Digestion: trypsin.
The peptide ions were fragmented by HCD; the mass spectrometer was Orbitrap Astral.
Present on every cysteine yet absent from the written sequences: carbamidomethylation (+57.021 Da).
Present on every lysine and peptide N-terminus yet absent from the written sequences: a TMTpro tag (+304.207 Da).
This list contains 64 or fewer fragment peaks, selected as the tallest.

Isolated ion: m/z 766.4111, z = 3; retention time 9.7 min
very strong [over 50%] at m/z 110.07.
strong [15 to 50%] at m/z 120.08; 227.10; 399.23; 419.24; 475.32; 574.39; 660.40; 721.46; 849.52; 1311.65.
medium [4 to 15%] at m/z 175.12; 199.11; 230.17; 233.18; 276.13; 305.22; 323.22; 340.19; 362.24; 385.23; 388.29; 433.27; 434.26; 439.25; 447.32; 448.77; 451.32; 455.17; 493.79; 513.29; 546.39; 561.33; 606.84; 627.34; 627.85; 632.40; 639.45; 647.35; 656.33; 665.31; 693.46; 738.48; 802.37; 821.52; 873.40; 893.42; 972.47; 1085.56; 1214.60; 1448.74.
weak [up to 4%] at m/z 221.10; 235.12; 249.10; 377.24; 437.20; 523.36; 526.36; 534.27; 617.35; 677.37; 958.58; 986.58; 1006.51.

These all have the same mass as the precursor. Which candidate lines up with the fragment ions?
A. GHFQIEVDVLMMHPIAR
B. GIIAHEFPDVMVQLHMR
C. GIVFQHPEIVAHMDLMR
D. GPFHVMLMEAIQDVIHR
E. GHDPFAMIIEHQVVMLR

C, GIVFQHPEIVAHMDLMR. Number of matched b and y ions: 2 for A, 3 for B, 20 for C, 2 for D and 3 for E.

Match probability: 0.99
Annotated peaks:
110.07 imm(H)
120.08 imm(F)
175.12 y1
199.11 internal PE-CO
227.10 internal PE
235.12 internal HP
276.13 internal FQ
305.22 cleaved tag
340.19 internal PEI
362.24 b1
419.24 y3
437.20 y7++
439.25 internal PEIV
447.32 a2
455.17 internal AHMD
475.32 b2
493.79 b6++
534.27 y4
546.39 a3
574.39 b3
606.84 b8++
647.35 internal PEIVAH
656.33 y11++
665.31 y5
693.46 a4
721.46 b4
802.37 y6
821.52 a5
849.52 b5
873.40 y7
958.58 a6
972.47 y8
986.58 b6
1085.56 y9
1214.60 y10
1311.65 y11